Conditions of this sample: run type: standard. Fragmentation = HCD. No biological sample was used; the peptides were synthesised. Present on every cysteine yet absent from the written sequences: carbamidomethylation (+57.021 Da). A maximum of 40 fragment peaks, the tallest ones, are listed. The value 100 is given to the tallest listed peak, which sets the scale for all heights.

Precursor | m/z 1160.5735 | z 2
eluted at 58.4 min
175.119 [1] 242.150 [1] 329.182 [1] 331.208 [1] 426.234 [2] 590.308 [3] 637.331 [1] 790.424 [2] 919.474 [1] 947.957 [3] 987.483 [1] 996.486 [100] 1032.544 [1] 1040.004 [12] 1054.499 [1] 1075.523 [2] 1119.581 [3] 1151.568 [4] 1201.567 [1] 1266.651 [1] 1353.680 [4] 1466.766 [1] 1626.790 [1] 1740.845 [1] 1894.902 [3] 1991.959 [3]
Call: GLASPPGGGCISFSIESIMQGVR
Match confidence: 0.99
PTMs: only the fixed ones
Calculated monoisotopic mass: 2319.1351 Da
Precursor error: -1.2 ppm
Bond coverage: 17 of 22
Residues the ladder does not order: G1-L2, P6-G7, S17-I18, M19-Q20, G21-V22
Matched peaks:
175.119 [1][y1] 242.150 [1][b3] 329.182 [1][b4] 331.208 [1][y3] 426.234 [2][b5] 590.308 [3][y5] 637.331 [1][b8] 790.424 [2][y7] 919.474 [1][y8] 947.957 [3][y18(2+)] 987.483 [1][y19-18(2+)] 996.486 [100][y19(2+)] 1032.544 [1][y9] 1040.004 [12][y20(2+)] 1054.499 [1][b12] 1075.523 [2][y21(2+)] 1119.581 [3][y10] 1151.568 [4][precursor-18(2+)] 1201.567 [1][b13] 1266.651 [1][y11] 1353.680 [4][y12] 1466.766 [1][y13] 1626.790 [1][y14] 1740.845 [1][y16] 1894.902 [3][y18] 1991.959 [3][y19]